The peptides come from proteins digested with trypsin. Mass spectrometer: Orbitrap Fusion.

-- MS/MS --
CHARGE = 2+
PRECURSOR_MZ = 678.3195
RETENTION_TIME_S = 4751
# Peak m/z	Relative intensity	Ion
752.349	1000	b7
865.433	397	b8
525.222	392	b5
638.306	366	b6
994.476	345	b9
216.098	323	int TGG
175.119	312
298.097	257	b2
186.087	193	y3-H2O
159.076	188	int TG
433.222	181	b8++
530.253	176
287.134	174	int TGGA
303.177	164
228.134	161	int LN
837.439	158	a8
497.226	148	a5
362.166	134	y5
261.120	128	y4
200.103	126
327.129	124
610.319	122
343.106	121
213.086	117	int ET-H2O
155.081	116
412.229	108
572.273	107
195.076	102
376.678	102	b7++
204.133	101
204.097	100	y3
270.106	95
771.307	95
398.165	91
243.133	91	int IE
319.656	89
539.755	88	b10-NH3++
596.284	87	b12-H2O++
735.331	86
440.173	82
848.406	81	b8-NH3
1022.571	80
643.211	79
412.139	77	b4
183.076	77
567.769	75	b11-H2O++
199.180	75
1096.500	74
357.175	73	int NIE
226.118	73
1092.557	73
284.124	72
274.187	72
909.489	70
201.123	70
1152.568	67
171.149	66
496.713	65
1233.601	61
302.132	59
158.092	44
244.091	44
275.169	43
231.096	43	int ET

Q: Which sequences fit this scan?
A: HC(cam)GGLLNIETGGAG
Confidence: very strong, 99%